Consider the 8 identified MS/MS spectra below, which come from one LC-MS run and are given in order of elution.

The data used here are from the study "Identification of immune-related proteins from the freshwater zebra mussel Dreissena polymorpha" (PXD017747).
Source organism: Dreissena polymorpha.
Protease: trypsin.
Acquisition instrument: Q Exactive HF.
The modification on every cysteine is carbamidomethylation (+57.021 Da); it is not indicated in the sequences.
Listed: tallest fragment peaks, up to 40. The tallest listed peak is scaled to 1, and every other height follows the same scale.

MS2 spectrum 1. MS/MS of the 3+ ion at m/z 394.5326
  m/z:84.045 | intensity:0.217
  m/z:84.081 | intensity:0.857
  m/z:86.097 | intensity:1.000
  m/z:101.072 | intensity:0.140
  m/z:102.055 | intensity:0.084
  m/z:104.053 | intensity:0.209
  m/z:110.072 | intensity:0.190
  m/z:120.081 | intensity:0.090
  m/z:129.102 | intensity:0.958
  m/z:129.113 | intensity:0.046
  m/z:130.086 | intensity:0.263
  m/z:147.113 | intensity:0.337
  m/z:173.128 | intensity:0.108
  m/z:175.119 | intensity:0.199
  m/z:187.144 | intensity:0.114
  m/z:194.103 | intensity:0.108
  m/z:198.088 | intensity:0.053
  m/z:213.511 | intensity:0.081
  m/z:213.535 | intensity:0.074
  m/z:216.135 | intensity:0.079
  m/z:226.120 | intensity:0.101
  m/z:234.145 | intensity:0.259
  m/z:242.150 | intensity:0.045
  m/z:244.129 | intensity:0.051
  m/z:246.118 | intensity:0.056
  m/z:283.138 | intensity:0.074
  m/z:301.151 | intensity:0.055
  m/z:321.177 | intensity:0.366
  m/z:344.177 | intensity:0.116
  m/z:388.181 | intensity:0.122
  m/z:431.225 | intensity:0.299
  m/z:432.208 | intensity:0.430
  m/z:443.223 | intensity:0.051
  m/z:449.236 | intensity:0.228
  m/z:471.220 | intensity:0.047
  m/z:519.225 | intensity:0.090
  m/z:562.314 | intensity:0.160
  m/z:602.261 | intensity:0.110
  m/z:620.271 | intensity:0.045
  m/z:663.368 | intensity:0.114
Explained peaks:
ion	m/z
y1	147.113
y2	234.145
y3	321.177
y4	449.236
y5	562.314
y6	663.368
b2	244.129
b3	301.151
b4	388.181
b5	519.225
b6	620.271
y1-H2O	129.102
y1-NH3	130.086
y4-H2O	431.225
y4-NH3	432.208
b2-H2O	226.120
b3-H2O	283.138
b6-H2O	602.261
a2	216.135
LQ internal	242.150
imm(Q-NH3)	84.045
imm(K-NH3)	84.081
imm(L/I)	86.097
imm(Q)	101.072
imm(M)	104.053
Leading candidate: DKGSMTLQSSK
Chance of being right: 0.99
Protein match: Profilin (DPMN_048050, A0A9D4I3M4)
Order not shown by the fragments: D1-K2

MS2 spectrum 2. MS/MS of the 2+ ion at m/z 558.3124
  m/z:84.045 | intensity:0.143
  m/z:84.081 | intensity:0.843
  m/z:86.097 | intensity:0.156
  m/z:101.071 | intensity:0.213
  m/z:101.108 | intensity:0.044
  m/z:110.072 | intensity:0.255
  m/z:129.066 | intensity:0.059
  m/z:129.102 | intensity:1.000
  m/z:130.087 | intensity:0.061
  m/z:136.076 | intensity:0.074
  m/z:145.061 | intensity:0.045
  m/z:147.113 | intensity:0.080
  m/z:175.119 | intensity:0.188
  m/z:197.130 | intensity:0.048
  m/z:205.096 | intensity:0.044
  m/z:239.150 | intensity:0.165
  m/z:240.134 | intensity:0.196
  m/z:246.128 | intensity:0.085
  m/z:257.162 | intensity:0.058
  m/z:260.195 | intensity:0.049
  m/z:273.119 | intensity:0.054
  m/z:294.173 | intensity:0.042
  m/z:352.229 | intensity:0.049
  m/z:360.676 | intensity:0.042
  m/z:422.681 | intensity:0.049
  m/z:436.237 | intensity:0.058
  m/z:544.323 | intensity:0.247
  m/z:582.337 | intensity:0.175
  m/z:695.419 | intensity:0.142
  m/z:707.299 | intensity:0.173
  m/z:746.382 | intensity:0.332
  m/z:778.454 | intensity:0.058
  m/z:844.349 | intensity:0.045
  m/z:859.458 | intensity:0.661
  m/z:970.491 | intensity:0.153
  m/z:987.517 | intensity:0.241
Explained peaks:
ion	m/z
y1	175.119
y4	544.323
y6	746.382
y7	859.458
y8	987.517
b2	257.162
y8-NH3	970.491
b2-H2O	239.150
b2-NH3	240.134
a1	101.108
imm(Q-NH3)	84.045
imm(K-NH3)	84.081
imm(L/I)	86.097
imm(Q)	101.071
Leading candidate: KQISDLQQR
Chance of being right: 0.99
Order not shown by the fragments: S4-D5, L6-Q8

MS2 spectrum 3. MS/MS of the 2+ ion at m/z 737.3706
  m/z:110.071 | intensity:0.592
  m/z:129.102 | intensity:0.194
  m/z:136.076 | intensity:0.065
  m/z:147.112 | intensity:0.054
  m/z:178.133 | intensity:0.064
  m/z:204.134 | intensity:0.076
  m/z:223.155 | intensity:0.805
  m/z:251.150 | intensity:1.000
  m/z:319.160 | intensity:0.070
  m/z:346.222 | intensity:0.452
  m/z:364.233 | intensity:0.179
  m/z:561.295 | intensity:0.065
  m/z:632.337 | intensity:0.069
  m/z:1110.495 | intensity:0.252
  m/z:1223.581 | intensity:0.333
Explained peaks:
ion	m/z
y1	147.112
y2	204.134
y3	319.160
y5	561.295
y6	632.337
y10	1110.495
y11	1223.581
b2	251.150
b3	364.233
y1-H2O	129.102
b3-H2O	346.222
a2	223.155
imm(H)	110.071
imm(Y)	136.076
Leading candidate: HLIYEADANKDGK
Chance of being right: 0.99
Protein match: Reticulocalbin-3 (DPMN_033886, A0A9D4M4L9)
Order not shown by the fragments: H1-L2, Y4-D7, N9-K10

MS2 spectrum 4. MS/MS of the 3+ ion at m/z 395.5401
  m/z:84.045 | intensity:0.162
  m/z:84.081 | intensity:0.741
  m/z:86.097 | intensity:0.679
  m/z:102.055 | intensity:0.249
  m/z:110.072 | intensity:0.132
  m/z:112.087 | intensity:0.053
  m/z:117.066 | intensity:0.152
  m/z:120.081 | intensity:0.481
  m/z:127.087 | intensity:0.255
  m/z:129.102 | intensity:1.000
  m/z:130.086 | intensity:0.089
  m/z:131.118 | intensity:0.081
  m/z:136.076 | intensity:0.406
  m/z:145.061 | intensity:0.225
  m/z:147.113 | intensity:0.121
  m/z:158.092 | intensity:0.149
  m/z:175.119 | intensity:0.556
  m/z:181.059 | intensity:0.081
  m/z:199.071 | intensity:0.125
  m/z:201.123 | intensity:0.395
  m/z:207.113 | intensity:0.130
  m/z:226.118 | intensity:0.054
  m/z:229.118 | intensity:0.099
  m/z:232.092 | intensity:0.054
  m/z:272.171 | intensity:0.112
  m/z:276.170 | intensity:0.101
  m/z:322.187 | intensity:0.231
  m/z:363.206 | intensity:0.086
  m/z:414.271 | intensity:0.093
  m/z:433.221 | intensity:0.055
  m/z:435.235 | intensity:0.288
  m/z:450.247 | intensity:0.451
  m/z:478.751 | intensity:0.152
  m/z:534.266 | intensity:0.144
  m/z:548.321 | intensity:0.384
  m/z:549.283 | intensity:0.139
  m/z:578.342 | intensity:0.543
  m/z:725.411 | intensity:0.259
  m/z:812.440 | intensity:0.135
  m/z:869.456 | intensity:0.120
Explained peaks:
ion	m/z
y1	175.119
y2	322.187
y3	450.247
y4	578.342
y5	725.411
y5++	363.206
y6	812.440
y7	869.456
y7++	435.235
y8++	478.751
b2	229.118
y1-NH3	158.092
y3-NH3	433.221
y9-H2O++	534.266
a2	201.123
SG-CO internal	117.066
SG internal	145.061
SGS internal	232.092
FK internal	276.170
imm(E-H2O)	84.045
imm(K-NH3)	84.081
imm(E)	102.055
imm(R-NH3)	112.087
imm(F)	120.081
Leading candidate: VESGSFKQFR
Chance of being right: 0.99
Protein match: Transgelin (DPMN_103316, A0A9D4H5V8)
Order not shown by the fragments: V1-E2

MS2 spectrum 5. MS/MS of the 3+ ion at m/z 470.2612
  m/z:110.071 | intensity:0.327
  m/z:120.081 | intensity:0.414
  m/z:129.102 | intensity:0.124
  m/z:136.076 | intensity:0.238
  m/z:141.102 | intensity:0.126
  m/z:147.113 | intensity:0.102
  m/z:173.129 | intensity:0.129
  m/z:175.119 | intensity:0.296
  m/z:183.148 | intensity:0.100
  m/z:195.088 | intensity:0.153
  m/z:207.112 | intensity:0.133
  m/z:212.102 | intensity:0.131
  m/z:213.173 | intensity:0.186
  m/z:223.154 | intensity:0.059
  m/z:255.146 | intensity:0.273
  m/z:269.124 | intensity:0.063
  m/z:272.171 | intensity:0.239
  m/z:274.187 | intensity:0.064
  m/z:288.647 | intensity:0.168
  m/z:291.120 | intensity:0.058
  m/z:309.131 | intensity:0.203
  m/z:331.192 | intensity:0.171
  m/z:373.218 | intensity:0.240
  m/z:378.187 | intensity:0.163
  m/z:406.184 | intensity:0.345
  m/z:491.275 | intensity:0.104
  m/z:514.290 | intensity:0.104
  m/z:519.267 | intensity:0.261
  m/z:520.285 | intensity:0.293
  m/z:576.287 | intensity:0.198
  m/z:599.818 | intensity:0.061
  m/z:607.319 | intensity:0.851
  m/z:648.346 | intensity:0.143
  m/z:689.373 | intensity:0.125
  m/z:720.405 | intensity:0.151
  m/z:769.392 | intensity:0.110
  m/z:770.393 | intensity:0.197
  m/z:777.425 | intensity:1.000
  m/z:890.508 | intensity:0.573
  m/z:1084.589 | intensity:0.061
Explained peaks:
ion	m/z
y1	175.119
y2	272.171
y3	373.218
y4	520.285
y5	607.319
y6	720.405
y7	777.425
y8	890.508
y9++	514.290
y10	1084.589
y11++	599.818
y12++	648.346
b5	519.267
b7	689.373
y2-NH3	255.146
a2	183.148
a5	491.275
GH internal	195.088
PN internal	212.102
PNG internal	269.124
NGH internal	309.131
PNGH internal	406.184
PNGHLG internal	576.287
imm(H)	110.071
imm(F)	120.081
Leading candidate: LPNGHLGISFTPR
Chance of being right: 0.99
Protein match: Uncharacterized protein (DPMN_118122, A0A9D4JN80)
Order not shown by the fragments: none

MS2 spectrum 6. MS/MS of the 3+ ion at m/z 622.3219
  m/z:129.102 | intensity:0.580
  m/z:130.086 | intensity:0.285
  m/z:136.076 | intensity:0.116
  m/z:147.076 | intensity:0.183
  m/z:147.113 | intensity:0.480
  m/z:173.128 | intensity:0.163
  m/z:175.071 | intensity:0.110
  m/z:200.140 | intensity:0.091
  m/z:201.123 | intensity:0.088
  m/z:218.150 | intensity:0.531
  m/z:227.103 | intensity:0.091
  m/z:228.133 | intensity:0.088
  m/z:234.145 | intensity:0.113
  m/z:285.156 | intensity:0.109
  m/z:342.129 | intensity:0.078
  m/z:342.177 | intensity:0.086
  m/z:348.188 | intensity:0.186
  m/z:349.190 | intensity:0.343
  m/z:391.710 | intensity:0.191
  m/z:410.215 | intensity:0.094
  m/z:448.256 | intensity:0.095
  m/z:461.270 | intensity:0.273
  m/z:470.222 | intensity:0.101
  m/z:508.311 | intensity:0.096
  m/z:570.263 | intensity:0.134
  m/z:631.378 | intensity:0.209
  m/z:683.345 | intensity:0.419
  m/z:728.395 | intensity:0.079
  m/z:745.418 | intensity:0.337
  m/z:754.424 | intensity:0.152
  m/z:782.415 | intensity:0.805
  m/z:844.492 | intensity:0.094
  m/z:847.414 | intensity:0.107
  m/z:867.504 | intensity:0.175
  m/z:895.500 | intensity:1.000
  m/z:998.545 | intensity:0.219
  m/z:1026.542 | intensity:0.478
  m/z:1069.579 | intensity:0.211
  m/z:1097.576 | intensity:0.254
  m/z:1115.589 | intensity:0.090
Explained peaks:
ion	m/z
y1	147.113
y2	234.145
y3	348.188
y4	461.270
y6	631.378
y7	745.418
y8	844.492
b2	175.071
y1-H2O	129.102
y1-NH3	130.086
y7-NH3	728.395
a2	147.076
NGI internal	285.156
PED internal	342.129
PEDK internal	470.222
imm(Y)	136.076
Leading candidate: SSPEDKYTLVNGIINSK
Chance of being right: 0.90
Protein match: Cation-transporting P-type ATPase N-terminal domain-containing protein (DPMN_121501, A0A9D4JTL6)
Order not shown by the fragments: P3-L9, G12-I13

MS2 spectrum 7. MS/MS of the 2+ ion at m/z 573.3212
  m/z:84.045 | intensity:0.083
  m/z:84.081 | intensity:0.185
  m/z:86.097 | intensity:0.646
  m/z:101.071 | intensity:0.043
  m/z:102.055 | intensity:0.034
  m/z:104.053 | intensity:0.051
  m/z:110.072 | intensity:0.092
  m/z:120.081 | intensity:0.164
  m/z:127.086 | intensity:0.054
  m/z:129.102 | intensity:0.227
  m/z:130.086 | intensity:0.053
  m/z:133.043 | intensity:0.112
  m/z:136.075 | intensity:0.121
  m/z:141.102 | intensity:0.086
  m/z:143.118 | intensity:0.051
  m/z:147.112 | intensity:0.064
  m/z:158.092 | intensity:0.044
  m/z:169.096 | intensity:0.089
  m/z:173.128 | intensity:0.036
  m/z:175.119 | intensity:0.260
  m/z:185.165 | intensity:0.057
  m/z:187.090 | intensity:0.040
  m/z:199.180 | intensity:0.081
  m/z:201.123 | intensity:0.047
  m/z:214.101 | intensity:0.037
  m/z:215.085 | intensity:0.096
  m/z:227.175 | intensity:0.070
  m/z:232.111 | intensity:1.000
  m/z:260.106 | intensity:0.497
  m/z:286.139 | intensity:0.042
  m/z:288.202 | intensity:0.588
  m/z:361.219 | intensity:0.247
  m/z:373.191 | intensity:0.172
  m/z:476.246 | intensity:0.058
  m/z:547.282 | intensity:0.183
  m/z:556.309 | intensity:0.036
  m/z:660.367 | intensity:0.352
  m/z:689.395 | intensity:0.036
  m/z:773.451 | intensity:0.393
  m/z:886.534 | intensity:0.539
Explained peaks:
ion	m/z
y1	175.119
y3	361.219
y4	476.246
y5	547.282
y6	660.367
y7	773.451
y8	886.534
b2	260.106
b3	373.191
y1-NH3	158.092
a1	133.043
a2	232.111
IL-CO internal	199.180
IL internal	227.175
imm(L/I)	86.097
Leading candidate: CVILLADSVR
Chance of being right: 0.99
Protein match: Cystathionine beta-synthase (DPMN_058196, A0A9D4C1J5)
Order not shown by the fragments: C1-V2, S8-V9

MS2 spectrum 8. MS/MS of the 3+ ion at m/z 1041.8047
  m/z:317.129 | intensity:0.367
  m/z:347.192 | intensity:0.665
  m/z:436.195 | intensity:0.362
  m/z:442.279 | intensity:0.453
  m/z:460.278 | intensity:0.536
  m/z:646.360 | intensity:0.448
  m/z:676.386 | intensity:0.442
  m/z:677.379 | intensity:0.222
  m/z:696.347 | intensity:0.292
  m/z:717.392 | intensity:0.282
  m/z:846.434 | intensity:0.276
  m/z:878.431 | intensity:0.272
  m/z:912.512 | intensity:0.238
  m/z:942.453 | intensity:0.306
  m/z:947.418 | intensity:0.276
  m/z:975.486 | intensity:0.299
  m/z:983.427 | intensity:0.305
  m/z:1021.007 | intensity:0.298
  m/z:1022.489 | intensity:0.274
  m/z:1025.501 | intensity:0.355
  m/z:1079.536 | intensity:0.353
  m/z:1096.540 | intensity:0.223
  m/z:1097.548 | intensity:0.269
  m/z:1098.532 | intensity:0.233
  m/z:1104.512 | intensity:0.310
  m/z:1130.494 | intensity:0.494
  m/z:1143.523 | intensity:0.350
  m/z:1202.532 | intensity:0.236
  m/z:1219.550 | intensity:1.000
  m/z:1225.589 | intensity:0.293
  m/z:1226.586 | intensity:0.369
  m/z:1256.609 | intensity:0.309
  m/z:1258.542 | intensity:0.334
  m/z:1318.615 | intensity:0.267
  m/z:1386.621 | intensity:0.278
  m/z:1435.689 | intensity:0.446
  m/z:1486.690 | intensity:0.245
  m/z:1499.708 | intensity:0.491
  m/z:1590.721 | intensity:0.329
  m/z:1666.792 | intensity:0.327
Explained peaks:
ion	m/z
y3	347.192
y4	460.278
y5	646.360
y6	717.392
y7	846.434
y8	975.486
y9	1104.512
y10	1219.550
y11	1318.615
y14	1590.721
b3	317.129
b9	983.427
b10	1130.494
b11	1258.542
b12	1386.621
y10-NH3	1202.532
y13-NH3	1486.690
Leading candidate: GQMLEESHAFQQFSANVDEEEAWIAEK
Chance of being right: 0.99
Order not shown by the fragments: G1-M3, L4-A9, S14-N16, A25-K27